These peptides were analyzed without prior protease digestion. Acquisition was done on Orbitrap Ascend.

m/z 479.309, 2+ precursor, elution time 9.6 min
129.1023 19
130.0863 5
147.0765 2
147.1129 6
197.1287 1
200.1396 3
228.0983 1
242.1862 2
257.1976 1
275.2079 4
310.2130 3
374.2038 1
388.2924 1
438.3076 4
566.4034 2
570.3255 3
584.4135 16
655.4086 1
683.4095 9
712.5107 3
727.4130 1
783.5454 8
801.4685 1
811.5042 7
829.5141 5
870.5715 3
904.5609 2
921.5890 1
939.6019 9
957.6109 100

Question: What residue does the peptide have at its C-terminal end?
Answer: K (lysine).

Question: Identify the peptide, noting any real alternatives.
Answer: SSAKPVIKK (confident)

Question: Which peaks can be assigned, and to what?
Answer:
147.1129 y1
275.2079 y2
388.2924 y3
584.4135 y5
712.5107 y6
783.5454 y7
870.5715 y8
374.2038 b4
570.3255 b6
683.4095 b7
811.5042 b8
129.1023 y1-18
130.0863 y1-17
257.1976 y2-18
228.0983 b3-18
147.0765 a2
957.6109 prec
310.2130 int PVI
438.3076 int KPVI

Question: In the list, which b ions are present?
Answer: b4, b6, b7 and b8.